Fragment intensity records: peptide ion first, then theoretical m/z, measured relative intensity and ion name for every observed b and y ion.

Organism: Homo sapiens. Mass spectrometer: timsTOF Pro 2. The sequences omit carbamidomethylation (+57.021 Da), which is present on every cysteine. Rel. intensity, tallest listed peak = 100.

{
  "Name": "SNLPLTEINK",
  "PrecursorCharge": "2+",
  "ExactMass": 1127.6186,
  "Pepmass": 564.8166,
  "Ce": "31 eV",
  "productMz": [202.082, 261.156, 315.166, 374.240, 412.219, 503.282, 525.303, 604.330, 717.414, 814.467, 927.551],
  "ab": [3, 14, 17, 18, 11, 7, 15, 20, 15, 100, 7],
  "assignment": ["b2", "y2", "b3", "y3", "b4", "y4", "b5", "y5", "y6", "y7", "y8"]
}

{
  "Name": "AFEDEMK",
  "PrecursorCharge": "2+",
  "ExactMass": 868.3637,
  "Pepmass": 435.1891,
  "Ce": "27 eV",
  "productMz": [278.153, 407.196, 522.223, 651.265, 798.334],
  "ab": [74, 76, 88, 100, 21],
  "assignment": ["y2", "y3", "y4", "y5", "y6"]
}

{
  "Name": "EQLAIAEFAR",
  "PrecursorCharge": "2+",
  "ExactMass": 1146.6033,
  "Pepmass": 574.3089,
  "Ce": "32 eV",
  "productMz": [258.108, 371.193, 393.224, 442.230, 522.267, 555.314, 593.304, 626.351, 706.388, 755.393, 777.425, 890.509, 902.462],
  "ab": [26, 47, 41, 52, 31, 47, 100, 39, 50, 11, 63, 42, 44],
  "assignment": ["b2", "b3", "y3", "b4", "y4", "b5", "y5", "b6", "y6", "b7", "y7", "y8", "b8"]
}

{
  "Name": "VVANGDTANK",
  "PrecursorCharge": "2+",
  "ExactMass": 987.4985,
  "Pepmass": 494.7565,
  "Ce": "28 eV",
  "productMz": [261.156, 270.181, 332.193, 384.224, 433.241, 556.273, 605.289, 719.332, 790.369, 842.400, 889.437],
  "ab": [39, 35, 26, 25, 14, 26, 14, 21, 100, 18, 24],
  "assignment": ["y2", "b3", "y3", "b4", "y4", "b6", "y6", "y7", "y8", "b9", "y9"]
}

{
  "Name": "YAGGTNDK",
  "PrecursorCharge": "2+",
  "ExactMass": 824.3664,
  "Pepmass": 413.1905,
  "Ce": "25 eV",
  "productMz": [235.108, 262.140, 376.183, 477.230, 534.252, 591.273, 662.310],
  "ab": [14, 22, 21, 14, 21, 100, 65],
  "assignment": ["b2", "y2", "y3", "y4", "y5", "y6", "y7"]
}

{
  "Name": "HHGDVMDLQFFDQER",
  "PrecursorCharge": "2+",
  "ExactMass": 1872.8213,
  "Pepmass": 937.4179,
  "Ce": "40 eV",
  "productMz": [275.125, 432.220, 447.173, 546.242, 547.247, 677.282, 792.309, 841.384, 905.393, 1082.526],
  "ab": [100, 31, 71, 75, 55, 39, 49, 86, 78, 57],
  "assignment": ["b2", "y3", "b4", "b5", "y4", "b6", "b7", "y6", "b8", "y8"]
}

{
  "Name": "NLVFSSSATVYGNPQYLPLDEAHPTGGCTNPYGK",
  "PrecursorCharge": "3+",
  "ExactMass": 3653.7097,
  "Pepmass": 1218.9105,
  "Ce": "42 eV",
  "productMz": [228.134, 806.404, 907.412, 907.452, 1006.520, 1158.042, 1169.584, 1243.574, 1288.574],
  "ab": [36, 49, 67, 14, 14, 100, 17, 38, 36],
  "assignment": ["b2", "b8", "y17^2+", "b9", "b10", "y21^2+", "b11", "y23^2+", "y12"]
}

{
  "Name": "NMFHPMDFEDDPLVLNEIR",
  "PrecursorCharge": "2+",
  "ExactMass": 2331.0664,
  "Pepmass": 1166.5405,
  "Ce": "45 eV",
  "productMz": [288.203, 393.159, 530.218, 531.289, 644.373, 873.338, 953.578, 1068.605, 1379.503],
  "ab": [90, 87, 77, 100, 90, 77, 90, 62, 38],
  "assignment": ["y2", "b3", "b4", "y4", "y5", "b7", "y8", "y9", "b11"]
}

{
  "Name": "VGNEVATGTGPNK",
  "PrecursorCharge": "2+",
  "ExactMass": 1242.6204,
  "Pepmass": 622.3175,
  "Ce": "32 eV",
  "productMz": [271.140, 358.208, 400.183, 415.230, 499.251, 516.278, 570.288, 573.299, 671.336, 674.347, 728.357, 745.384, 829.405, 844.452, 973.495, 983.479, 1144.559],
  "ab": [33, 19, 68, 21, 29, 29, 13, 30, 20, 76, 29, 100, 21, 46, 21, 11, 11],
  "assignment": ["b3", "y3", "b4", "y4", "b5", "y5", "b6", "y6", "b7", "y7", "b8", "y8", "b9", "y9", "y10", "b11", "y12"]
}

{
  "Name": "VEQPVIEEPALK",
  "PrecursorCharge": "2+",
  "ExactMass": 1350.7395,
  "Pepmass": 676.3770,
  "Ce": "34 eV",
  "productMz": [229.118, 260.197, 357.177, 428.287, 553.298, 557.329, 666.382, 686.372, 795.425, 799.456, 898.524, 995.577, 1123.636],
  "ab": [74, 52, 49, 65, 11, 40, 33, 85, 35, 100, 45, 83, 11],
  "assignment": ["b2", "y2", "b3", "y4", "b5", "y5", "b6", "y6", "b7", "y7", "y8", "y9", "y10"]
}

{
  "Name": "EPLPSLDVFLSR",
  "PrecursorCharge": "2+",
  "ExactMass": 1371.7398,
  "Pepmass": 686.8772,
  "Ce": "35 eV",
  "productMz": [227.103, 262.151, 340.187, 375.235, 437.239, 522.303, 524.271, 621.372, 736.399, 849.483, 936.515, 1033.568, 1146.652],
  "ab": [38, 62, 42, 34, 32, 55, 31, 64, 100, 20, 33, 68, 20],
  "assignment": ["b2", "y2", "b3", "y3", "b4", "y4", "b5", "y5", "y6", "y7", "y8", "y9", "y10"]
}